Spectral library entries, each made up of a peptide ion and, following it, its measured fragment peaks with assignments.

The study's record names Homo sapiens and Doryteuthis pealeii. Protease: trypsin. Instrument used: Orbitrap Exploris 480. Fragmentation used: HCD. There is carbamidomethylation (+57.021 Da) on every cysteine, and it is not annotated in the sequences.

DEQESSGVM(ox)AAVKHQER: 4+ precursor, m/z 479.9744
<peaks>
157.0605 141
175.1187 437 (y1)
181.0606 376
199.0711 254
213.0869 120
214.0818 125
217.0817 991 (a2)
219.0792 193 (internal-M(ox)A)
226.1178 130
240.0977 216 (internal-EQ-H2O)
241.0816 177
245.0765 492 (b2)
258.1084 153 (internal-EQ)
285.1429 292 (y4++)
288.2026 125
290.1160 122 (internal-M(ox)AA)
341.1887 213
349.1901 155 (y5++)
360.2131 172
398.7254 155 (y6++)
432.2170 168 (y3)
432.2425 181
434.2437 324 (y7++)
469.7615 736 (y8++)
511.2802 493 (y9-CH4SO++)
530.9371 162
543.2794 989 (y9++)
569.2787 999 (y4)
589.3247 248 (y11-CH4SO++)
592.8143 161 (y10++)
621.3236 246 (y11++)
632.8411 172 (y12-CH4SO++)
664.8398 193 (y12++)
676.3547 124 (y13-CH4SO++)
697.3741 652 (y5)
708.3562 111 (y13++)
708.8559 130 (y13++ isotope)
796.4426 349 (y6)
867.4774 240 (y7)
938.5140 190 (y8)
</peaks>
Reliability: confident

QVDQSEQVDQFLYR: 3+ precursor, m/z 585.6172
<peaks>
159.0909 120
171.0761 109
173.1281 280
175.1186 667 (y1)
183.1125 282
195.0761 105
199.0711 142 (internal-SE-H2O)
200.1389 241 (a2)
201.1230 119
211.1067 131 (b2-NH3)
216.1334 227
217.0817 133 (internal-SE)
226.1184 110
228.1339 145 (b2)
240.0977 104
244.0922 453 (internal-DQ)
321.1557 125 (y2-NH3)
325.1505 101 (b3-H2O)
326.1331 157 (b3-NH3)
338.1816 358 (y2)
343.1606 260 (b3)
391.1614 131 (internal-DQF)
451.2655 443 (y3)
454.1920 137 (b4-NH3)
471.2198 131 (b4)
522.2303 125
540.2393 209 (b5-H2O)
541.2239 130 (b5-NH3)
558.2540 122 (b5)
598.3328 508 (y4)
669.2802 133 (b6-H2O)
687.2888 132 (b6)
709.3663 295 (y5-NH3)
726.3925 660 (y5)
797.3409 150 (b7-H2O)
815.3517 105 (b7)
824.3968 111 (y6-NH3)
841.4179 999 (y6)
940.4846 354 (y7)
1068.5446 110 (y8)
</peaks>
Reliability: confident

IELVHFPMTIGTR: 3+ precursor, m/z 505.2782
<peaks>
153.1018 41
158.0919 47 (y1-NH3)
166.0605 39
175.1185 165 (y1)
185.1642 37
187.1072 81
187.1435 44
200.1389 60
201.1052 37
209.1389 42 (internal-VH-CO)
215.1384 371 (a2)
220.1074 33
237.1341 114 (internal-VH)
243.1332 246 (b2)
257.1389 207 (internal-HF-CO)
285.1339 234 (internal-HF)
316.1609 38 (y3-NH3)
332.2073 37
333.1873 183 (y3)
350.2177 220 (internal-LVH)
356.2165 49 (b3)
384.2022 66 (internal-VHF)
446.2711 130 (y4)
461.2475 50
479.2599 79 (internal-ELVH)
497.2838 39 (internal-LVHF)
530.2711 104 (y9++)
547.3187 224 (y5)
564.3505 32 (a5)
592.3442 61 (b5)
598.3328 37
626.3288 50
629.3712 49
678.3585 102 (y6)
739.4118 72 (b6)
757.3953 53 (y7-H2O)
775.4109 999 (y7)
922.4785 359 (y8)
991.5670 39
1059.5371 127 (y9)
</peaks>
Reliability: confident

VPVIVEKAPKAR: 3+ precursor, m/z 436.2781
<peaks>
136.0752 999
167.0808 144
169.1330 609 (a2)
173.1278 396
175.1184 378 (y1)
185.0916 298
185.1643 238
187.1435 240
192.1015 144
197.1279 483 (b2)
201.1227 140
213.1592 194
236.1548 149 (y4++)
240.1337 183
251.1018 587
292.1648 209
310.2109 140 (internal-PVI)
367.6925 164
390.2084 284
403.2539 359 (y11+++)
431.7392 274
441.5723 222
449.7755 280 (y8++)
471.3028 454 (y4)
506.3175 564 (y9++)
513.2707 409
518.3027 217
542.3397 265 (y5)
555.8522 275 (y10++)
569.8122 184
575.2302 152
604.3795 145 (y11++)
613.3284 445
647.3445 221
670.4340 213 (y6)
734.3766 838
799.4772 265 (y7)
862.4713 316
898.5444 275 (y8)
1025.5344 244
</peaks>
Reliability: confident

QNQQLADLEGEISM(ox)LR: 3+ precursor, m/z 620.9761
<peaks>
159.0758 120 (internal-AD-CO)
175.1184 339 (y1)
187.0707 294 (internal-AD)
197.1277 85
201.1227 285 (internal-IS)
215.1382 125 (internal-LE-CO)
226.0813 104 (b2-NH3)
229.1175 135 (internal-DL)
243.1082 114 (b2)
243.1326 160 (internal-LE)
274.1869 120
288.2023 158 (y2)
300.1541 179 (internal-LAD)
306.6580 81
354.1393 181 (b3-NH3)
371.1661 193 (b3)
435.2371 155 (y3)
458.2707 504 (y4-CH4SO)
465.1713 123
481.2133 116 (b4-H2O)
482.1974 282 (b4-NH3)
499.2240 283 (b4)
522.2691 796 (y4)
571.3544 429 (y5-CH4SO)
594.2977 85 (b5-H2O)
595.2814 311 (b5-NH3)
612.3079 189 (b5)
635.3530 503 (y5)
666.3184 128 (b6-NH3)
700.3977 167 (y6-CH4SO)
757.4182 999 (y7-CH4SO)
764.3957 150 (y6)
780.3599 207 (b7-H2O)
781.3516 188 (b7-NH3)
798.3708 432 (b7)
821.4160 825 (y7)
868.4498 85
886.4603 375 (y8-CH4SO)
932.4504 87 (y8-H2O)
950.4572 255 (y8)
</peaks>
Reliability: confident